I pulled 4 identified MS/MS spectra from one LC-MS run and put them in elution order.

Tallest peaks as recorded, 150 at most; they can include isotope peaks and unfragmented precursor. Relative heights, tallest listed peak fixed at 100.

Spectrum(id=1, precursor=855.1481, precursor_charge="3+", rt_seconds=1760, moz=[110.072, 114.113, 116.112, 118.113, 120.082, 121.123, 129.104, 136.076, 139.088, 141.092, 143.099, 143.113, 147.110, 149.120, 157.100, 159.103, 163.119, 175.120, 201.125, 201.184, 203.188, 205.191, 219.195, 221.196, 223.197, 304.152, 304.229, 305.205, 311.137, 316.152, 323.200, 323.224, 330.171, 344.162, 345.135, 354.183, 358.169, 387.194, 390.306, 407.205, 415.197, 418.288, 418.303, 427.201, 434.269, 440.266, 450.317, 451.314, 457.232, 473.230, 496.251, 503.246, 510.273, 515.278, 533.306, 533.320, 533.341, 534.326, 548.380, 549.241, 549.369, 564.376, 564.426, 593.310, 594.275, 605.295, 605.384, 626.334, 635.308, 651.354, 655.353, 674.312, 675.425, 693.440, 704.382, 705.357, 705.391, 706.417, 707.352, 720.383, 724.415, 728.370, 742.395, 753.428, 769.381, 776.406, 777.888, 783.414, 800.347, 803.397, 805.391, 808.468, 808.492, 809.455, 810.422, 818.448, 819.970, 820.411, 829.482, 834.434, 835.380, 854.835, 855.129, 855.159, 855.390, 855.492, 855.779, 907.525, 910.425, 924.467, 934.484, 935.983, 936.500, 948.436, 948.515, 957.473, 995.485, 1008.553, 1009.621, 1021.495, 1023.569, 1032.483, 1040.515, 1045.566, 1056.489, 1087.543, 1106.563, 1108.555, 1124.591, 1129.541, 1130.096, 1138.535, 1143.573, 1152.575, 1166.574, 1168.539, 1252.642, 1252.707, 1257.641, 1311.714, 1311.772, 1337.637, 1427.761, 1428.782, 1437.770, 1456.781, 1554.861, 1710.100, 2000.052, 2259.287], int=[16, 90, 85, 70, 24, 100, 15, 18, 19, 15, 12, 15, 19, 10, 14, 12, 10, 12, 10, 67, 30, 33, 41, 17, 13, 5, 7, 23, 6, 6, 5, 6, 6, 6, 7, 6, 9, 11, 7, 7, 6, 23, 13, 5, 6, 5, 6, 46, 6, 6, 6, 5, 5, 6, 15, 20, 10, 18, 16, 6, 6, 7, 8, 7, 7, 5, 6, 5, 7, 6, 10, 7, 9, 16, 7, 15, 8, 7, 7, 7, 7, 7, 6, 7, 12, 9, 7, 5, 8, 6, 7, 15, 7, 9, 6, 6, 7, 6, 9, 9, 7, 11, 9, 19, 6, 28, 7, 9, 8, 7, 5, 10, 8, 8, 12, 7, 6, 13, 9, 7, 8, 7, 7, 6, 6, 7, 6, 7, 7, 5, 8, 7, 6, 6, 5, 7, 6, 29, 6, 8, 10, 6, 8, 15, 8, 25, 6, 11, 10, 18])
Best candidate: [iTRAQ8plex]-IDGDK[iTRAQ8plex]DGFVTVDELK[iTRAQ8plex] (99%)
Calculated mass: 2562.4309 Da
Precursor error: -3.3 ppm
Share of listed intensity explained: 27%
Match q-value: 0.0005
Order not shown by the fragments: G3-D4, K5-D6, V9-T10
Interpreted peaks:
mz,ion
451.314,y1+
693.440,y3+
808.468,y4+
907.525,y5+
1311.772,y9+
418.303,b1+
533.320,b2+
705.357,b4+
1252.707,b6+
655.353,b7++
1456.781,b8+
935.983,b12++
2000.052,b13+
675.425,y3-H2O+
720.383,b8-NH3++
390.306,a1+
1428.782,a8+
114.113,reporter
116.112,reporter
118.113,reporter

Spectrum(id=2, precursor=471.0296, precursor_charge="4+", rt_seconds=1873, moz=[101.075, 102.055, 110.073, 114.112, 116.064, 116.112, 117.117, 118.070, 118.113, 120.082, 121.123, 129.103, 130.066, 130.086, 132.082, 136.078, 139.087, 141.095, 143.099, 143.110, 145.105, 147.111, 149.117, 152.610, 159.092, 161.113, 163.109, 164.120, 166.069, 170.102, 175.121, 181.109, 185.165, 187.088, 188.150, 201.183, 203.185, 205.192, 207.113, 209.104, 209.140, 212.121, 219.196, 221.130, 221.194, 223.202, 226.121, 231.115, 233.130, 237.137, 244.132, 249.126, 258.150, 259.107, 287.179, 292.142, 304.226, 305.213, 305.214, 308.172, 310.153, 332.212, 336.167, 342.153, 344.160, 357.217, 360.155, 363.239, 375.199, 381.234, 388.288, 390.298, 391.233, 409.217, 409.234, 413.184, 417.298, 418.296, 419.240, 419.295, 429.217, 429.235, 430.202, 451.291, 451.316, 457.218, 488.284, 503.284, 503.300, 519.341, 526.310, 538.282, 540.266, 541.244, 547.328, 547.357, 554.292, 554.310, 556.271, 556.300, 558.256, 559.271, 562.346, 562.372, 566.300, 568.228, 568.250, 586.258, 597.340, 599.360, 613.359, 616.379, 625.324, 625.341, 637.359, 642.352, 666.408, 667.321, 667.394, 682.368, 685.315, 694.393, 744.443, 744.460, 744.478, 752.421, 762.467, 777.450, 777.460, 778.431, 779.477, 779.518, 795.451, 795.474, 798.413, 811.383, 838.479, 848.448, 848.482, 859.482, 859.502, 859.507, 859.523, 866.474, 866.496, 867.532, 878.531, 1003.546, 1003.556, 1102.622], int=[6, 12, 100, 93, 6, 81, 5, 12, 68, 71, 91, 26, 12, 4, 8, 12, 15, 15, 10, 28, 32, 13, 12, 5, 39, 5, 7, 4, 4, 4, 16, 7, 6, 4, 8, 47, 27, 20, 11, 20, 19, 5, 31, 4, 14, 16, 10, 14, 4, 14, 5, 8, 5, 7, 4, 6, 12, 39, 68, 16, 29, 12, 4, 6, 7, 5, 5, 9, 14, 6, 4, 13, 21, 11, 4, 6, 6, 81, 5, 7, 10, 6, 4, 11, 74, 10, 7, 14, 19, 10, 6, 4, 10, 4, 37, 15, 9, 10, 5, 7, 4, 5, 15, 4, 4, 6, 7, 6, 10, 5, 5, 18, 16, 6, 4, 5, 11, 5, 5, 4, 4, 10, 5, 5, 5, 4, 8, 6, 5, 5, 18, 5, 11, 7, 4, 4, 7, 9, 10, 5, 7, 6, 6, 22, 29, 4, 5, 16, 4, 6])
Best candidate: [iTRAQ8plex]-LEFTAHVLSQK[iTRAQ8plex] (99%)
Calculated mass: 1880.0981 Da
Precursor error: -4.7 ppm
Share of listed intensity explained: 37%
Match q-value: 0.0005
Order not shown by the fragments: F3-T4, S9-Q10
Interpreted peaks:
mz,ion
451.316,y1+
666.408,y3+
418.296,b1+
547.328,b2+
795.451,b4+
866.496,b5+
1003.546,b6+
1102.622,b7+
562.346,y2-NH3+
762.467,y4-NH3+
777.450,b4-H2O+
848.482,b5-H2O+
390.298,a1+
519.341,a2+
292.142,int(TAH-H2O)
308.172,int(AHV)
310.153,int(TAH)
409.217,int(TAHV)
457.218,int(FTAH)
102.055,immonium E
110.073,immonium H
305.213,whole tag
114.112,reporter
116.112,reporter
117.117,reporter
118.113,reporter

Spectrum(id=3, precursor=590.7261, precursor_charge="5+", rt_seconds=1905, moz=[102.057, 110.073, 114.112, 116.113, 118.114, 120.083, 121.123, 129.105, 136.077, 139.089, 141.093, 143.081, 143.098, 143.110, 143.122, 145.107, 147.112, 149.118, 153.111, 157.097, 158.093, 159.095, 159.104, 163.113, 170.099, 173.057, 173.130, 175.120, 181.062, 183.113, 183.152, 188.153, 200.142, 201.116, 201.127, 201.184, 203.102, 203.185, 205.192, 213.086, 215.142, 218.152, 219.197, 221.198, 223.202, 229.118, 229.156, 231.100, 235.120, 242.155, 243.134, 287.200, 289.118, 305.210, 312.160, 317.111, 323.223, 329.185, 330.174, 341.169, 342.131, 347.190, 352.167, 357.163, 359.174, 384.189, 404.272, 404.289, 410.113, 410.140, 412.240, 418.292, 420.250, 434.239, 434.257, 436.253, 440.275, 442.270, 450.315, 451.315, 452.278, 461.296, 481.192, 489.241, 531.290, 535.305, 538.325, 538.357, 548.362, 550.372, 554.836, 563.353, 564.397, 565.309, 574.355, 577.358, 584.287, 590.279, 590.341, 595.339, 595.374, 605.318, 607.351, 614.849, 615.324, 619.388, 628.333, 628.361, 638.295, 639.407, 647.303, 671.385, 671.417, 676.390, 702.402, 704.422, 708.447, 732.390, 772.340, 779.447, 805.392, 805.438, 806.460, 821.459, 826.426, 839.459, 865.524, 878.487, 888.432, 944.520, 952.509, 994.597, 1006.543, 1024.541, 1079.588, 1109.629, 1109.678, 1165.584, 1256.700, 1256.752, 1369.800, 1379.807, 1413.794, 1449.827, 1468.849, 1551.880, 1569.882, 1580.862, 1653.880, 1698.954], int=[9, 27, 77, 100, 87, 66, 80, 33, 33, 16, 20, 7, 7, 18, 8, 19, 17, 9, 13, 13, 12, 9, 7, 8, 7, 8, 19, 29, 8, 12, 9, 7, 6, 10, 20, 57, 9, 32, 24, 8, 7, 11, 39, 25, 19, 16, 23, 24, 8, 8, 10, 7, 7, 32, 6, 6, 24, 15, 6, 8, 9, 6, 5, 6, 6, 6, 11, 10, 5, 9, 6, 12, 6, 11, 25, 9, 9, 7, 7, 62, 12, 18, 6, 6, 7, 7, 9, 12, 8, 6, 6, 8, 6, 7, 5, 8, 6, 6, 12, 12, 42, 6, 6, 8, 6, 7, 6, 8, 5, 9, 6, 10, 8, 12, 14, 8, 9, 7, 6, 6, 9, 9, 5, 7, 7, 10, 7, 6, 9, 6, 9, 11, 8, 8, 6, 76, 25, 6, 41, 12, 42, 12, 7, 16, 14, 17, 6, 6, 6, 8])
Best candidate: [iTRAQ8plex]-EK[iTRAQ8plex]GADFLVTEVENGGSLGSK[iTRAQ8plex] (99%)
Calculated mass: 2948.6223 Da
Precursor error: -9.5 ppm
Share of listed intensity explained: 32%
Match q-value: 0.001
Order not shown by the fragments: K2-A4, V11-S16
Interpreted peaks:
mz,ion
451.315,y1+
538.357,y2+
595.374,y3+
708.447,y4+
1580.862,y13+
839.459,y19+++
434.257,b1+
994.597,b4+
1109.629,b5+
1256.700,b6+
1369.800,b7+
1468.849,b8+
1569.882,b9+
1698.954,b10+
577.358,y3-H2O+
1006.543,y8-NH3+
732.390,y12-H2O++
676.390,b7-H2O++
1551.880,b9-H2O+
305.210,whole tag
114.112,reporter
116.113,reporter
118.114,reporter

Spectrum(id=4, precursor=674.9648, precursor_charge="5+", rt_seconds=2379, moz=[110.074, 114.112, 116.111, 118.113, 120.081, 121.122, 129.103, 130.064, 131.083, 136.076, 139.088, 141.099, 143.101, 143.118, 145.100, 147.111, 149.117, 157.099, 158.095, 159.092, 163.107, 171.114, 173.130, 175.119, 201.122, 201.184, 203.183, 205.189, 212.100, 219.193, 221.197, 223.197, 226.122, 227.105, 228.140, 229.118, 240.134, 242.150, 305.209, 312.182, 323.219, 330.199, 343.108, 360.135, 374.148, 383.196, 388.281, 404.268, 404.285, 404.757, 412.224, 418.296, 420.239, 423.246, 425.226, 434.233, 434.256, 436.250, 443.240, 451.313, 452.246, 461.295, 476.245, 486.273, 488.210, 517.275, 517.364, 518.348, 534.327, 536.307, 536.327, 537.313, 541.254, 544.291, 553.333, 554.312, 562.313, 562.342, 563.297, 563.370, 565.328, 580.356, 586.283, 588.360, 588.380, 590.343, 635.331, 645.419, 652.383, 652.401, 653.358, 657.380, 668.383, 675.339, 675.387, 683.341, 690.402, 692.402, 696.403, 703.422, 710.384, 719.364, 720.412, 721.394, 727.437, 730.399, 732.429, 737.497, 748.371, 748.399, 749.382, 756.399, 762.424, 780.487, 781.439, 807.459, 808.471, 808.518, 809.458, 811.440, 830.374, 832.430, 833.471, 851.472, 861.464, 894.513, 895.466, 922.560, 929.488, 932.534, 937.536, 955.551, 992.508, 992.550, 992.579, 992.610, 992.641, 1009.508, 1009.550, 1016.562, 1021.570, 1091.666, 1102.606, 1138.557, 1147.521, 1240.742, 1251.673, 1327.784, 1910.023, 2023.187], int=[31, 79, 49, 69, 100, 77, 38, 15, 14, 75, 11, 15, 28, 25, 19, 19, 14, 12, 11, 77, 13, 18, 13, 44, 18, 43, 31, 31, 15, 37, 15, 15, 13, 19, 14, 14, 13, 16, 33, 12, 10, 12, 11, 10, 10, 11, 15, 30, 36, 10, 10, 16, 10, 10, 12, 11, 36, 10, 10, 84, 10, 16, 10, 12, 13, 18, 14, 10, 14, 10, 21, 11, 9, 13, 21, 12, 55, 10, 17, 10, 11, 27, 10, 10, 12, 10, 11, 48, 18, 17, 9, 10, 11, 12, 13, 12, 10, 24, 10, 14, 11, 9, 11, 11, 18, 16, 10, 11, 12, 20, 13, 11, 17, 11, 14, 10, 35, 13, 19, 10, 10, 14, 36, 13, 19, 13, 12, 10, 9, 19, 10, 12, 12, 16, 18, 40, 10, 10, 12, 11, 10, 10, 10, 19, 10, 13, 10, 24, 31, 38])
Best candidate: [iTRAQ8plex]-EQWLNNMQIPEK[iTRAQ8plex]LEDLEVIQHR (99%)
Calculated mass: 3369.7965 Da
Precursor error: -2.6 ppm
Share of listed intensity explained: 29%
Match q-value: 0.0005
Order not shown by the fragments: N5-Q8, P10-K12, L13-E14, I19-Q20
Interpreted peaks:
mz,ion
175.119,y1+
312.182,y2+
553.333,y4+
652.383,y5+
781.439,y6+
894.513,y7+
1009.550,y8+
1251.673,y10+
955.551,y13++
2023.187,y14+
434.256,b1+
562.313,b2+
748.399,b3+
861.464,b4+
158.095,y1-NH3+
536.307,y4-NH3+
992.508,y8-NH3+
833.471,y11-H2O++
730.399,b3-H2O+
534.327,a2+
720.412,a3+
360.135,int(NNM)
374.148,int(NMQ)
1016.562,int(PEK[iTRAQ8plex]LED)
110.074,immonium H
159.092,immonium W
114.112,reporter
116.111,reporter
118.113,reporter
121.122,reporter

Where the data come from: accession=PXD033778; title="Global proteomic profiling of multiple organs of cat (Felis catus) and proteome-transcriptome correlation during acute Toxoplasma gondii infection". Organism(s): Felis catus. Enzyme used for proteolysis: trypsin. The experiment used TripleTOF 5600 as its mass spectrometer.